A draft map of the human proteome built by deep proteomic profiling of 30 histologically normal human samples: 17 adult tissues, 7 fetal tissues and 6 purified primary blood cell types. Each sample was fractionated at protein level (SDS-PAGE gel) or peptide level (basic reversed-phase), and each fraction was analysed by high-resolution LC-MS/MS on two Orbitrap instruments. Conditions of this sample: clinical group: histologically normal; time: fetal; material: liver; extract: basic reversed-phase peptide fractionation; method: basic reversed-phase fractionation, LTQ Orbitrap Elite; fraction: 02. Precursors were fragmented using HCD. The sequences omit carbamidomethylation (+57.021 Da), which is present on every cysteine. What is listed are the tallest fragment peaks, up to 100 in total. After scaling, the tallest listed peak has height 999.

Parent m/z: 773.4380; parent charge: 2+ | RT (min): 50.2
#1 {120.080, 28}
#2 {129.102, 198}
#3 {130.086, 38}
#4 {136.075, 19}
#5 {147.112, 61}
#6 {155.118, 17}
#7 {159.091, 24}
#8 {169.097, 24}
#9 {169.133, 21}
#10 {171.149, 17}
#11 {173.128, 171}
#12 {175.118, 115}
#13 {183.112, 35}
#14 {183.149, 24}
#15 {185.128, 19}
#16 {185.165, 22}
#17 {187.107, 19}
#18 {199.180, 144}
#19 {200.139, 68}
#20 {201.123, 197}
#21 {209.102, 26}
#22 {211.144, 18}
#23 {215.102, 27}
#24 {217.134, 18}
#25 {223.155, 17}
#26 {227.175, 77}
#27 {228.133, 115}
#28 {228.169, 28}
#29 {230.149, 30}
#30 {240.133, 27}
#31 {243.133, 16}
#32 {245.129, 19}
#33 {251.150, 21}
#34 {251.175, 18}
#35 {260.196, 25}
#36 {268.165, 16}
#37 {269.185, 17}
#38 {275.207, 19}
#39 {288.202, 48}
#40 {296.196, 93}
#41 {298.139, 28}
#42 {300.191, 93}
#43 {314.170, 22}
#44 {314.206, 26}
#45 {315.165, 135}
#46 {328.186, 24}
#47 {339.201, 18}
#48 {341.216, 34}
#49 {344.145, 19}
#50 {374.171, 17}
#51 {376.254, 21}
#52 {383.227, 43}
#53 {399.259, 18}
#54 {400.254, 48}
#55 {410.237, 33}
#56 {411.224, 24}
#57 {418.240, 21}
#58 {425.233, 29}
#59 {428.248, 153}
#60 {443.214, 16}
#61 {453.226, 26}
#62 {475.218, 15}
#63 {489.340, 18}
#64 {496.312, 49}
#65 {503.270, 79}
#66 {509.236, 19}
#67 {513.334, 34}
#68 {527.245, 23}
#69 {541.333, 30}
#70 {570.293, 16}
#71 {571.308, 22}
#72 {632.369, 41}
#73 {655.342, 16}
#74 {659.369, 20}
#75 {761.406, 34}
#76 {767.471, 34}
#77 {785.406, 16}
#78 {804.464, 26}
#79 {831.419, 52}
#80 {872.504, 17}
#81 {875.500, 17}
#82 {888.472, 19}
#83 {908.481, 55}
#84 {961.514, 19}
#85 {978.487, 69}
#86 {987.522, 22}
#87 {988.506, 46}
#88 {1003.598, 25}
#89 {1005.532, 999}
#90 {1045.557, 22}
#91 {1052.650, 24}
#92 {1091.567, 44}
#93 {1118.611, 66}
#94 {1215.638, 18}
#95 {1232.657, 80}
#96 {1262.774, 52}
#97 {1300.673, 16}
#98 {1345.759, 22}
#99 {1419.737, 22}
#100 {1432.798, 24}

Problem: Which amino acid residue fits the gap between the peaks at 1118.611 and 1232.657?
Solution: The gap amounts to 114.046; the matching residue is asparagine (N) at residue mass 114.043.

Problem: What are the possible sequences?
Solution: ISLNIPFETLKDR, 99%

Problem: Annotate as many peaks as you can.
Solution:
imm(F): 120.08
a2: 173.13
y1: 175.12
b2-H2O: 183.11
internal IP-CO: 183.15
internal LN-CO: 200.14
b2: 201.12
internal IP: 211.14
internal PF-CO: 217.13
internal LN: 228.13
internal PF: 245.13
b3-H2O: 296.20
b3: 314.21
internal SLN: 315.17
internal LNI: 341.22
internal PFE: 374.17
a4: 400.25
b4-H2O: 410.24
b4-NH3: 411.22
y3: 418.24
b4: 428.25
internal PFET: 475.22
y8++: 503.27
a5: 513.33
b5: 541.33
y5: 632.37
y6: 761.41
y7: 908.48
y8-H2O: 987.52
y8-NH3: 988.51
y8: 1005.53
y9: 1118.61
y10-NH3: 1215.64
y10: 1232.66